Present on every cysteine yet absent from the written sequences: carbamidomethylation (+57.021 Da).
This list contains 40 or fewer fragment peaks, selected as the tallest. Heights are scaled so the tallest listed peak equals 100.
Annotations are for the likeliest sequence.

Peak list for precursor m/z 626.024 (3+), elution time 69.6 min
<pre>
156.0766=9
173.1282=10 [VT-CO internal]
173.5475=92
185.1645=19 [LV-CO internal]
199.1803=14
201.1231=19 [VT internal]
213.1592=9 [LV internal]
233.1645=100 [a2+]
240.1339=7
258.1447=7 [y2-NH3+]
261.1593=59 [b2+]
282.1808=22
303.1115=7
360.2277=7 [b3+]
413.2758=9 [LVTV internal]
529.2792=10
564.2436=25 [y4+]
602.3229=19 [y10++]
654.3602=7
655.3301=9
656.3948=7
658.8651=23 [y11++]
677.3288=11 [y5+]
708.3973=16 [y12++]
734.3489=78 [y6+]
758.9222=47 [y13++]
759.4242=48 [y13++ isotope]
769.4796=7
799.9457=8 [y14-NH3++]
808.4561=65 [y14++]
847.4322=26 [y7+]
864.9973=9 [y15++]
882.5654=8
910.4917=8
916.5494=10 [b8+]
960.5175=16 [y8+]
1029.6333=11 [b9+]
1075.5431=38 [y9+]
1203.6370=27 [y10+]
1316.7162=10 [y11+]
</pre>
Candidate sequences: {"FLVTVIKDLLGLCEQK": 0.99}
Formula: C86H146N20O24S
Matched intensity: 78%
Protein: Exportin-1 (Xpo1, Q6P5F9)
Position in protein: 516-531

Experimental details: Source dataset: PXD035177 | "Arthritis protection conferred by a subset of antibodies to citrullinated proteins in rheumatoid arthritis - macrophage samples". Sample from Mus musculus. Recorded for this sample: material: macrophage protein extract; treatment: LPS stimulation overnight; dose: 500 ng/ml LPS; extract: immunoprecipitation with biotinylated monoclonal antibody. Proteins were cut into peptides with trypsin. Data were collected with HCD fragmentation on Orbitrap Fusion Lumos.